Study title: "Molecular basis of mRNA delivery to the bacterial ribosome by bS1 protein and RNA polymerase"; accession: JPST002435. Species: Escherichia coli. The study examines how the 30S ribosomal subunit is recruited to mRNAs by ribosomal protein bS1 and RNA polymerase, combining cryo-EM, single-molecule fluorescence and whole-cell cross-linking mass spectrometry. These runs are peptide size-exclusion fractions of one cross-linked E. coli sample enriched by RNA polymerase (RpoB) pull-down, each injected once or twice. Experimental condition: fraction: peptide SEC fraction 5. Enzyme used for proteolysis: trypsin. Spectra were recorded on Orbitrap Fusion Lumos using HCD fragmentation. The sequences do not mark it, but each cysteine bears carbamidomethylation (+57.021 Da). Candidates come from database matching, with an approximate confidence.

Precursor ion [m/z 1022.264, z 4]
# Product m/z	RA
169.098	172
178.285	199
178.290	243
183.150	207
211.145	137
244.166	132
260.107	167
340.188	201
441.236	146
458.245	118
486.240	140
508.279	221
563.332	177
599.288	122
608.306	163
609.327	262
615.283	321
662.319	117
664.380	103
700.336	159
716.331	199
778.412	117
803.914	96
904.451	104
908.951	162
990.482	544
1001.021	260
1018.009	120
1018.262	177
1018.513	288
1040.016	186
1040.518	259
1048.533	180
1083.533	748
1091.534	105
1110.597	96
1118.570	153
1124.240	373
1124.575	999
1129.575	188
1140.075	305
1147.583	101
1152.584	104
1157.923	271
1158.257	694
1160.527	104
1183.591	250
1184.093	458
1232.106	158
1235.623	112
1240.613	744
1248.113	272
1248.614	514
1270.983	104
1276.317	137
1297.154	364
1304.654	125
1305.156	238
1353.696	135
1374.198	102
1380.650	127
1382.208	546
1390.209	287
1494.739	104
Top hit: VCP[Oxidation]IETPEGPNIGLINSLSVYAQTNEYGFLETPYRK
Confidence: long shot
Runners-up: none in contention
Matched peaks: y4 at 563.332 | y5 at 664.380 | y9 at 1110.597 | y15^2+ at 908.951 | y16^2+ at 990.482 | y17^2+ at 1040.016 | y18^2+ at 1083.533 | y19^2+ at 1140.075 | y20^2+ at 1183.591 | y21^2+ at 1240.613 | y22^2+ at 1297.154 | y23^2+ at 1353.696 | y24^2+ at 1382.208 | y30^3+ at 1124.240 | y31^3+ at 1157.923 | y34^3+ at 1276.317 | b2 at 260.107 | b4 at 486.240 | b5 at 615.283 | b6 at 716.331 | b13 at 1380.650 | y21-17^2+ at 1232.106 | a4 at 458.245 | parent-17^4+ at 1018.009 | internal IETP at 441.236 | internal PEGPNI at 608.306 | parent-17^4+ 13C at 1018.262 | parent-17^4+ 13C2 at 1018.513 | y17^2+ 13C at 1040.518 | y30^3+ 13C at 1124.575 | y31^3+ 13C at 1158.257 | y20^2+ 13C at 1184.093